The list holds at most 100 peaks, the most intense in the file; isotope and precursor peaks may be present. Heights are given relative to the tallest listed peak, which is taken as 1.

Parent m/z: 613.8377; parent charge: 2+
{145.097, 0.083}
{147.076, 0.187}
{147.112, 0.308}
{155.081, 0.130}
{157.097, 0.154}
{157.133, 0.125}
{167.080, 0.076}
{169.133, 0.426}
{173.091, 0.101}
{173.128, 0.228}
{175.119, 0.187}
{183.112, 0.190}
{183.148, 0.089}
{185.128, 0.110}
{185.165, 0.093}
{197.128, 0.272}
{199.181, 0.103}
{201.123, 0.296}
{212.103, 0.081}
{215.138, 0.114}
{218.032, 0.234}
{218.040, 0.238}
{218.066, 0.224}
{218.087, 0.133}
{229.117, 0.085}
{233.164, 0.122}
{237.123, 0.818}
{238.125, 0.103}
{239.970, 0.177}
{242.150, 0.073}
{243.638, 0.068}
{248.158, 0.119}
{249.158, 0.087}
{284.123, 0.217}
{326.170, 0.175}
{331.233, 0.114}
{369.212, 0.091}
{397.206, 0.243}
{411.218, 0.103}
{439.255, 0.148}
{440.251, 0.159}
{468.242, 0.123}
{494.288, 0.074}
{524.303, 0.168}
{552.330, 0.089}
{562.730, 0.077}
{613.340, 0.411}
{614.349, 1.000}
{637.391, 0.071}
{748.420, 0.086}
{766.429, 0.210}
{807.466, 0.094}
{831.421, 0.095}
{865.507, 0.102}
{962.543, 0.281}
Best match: TYPVEILYTK, probability 0.99
PTMs: none | Monoisotopic mass: 1225.6594 Da | Precursor error: +1.1 ppm | Intensity explained: 27% | Neutral mass: 1225.661 Da
Annotated peaks: 147.112 y1, 237.123 a2, 238.125 a2 iso1, 248.158 y2, 326.170 internal PVE, 411.218 y3, 439.255 internal PVEI, 524.303 y4, 637.391 y5, 748.420 y6-H2O, 766.429 y6, 865.507 y7, 962.543 y8

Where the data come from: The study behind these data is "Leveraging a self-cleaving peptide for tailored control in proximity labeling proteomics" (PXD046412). This one is from Homo sapiens. The sample: material: cells; extract: streptavidin pull-down of biotinylated proteins. Digestion: trypsin. These spectra were measured on Q Exactive HF. Multiply charged fragments may be listed at their singly charged m/z, since the data were charge-deconvoluted.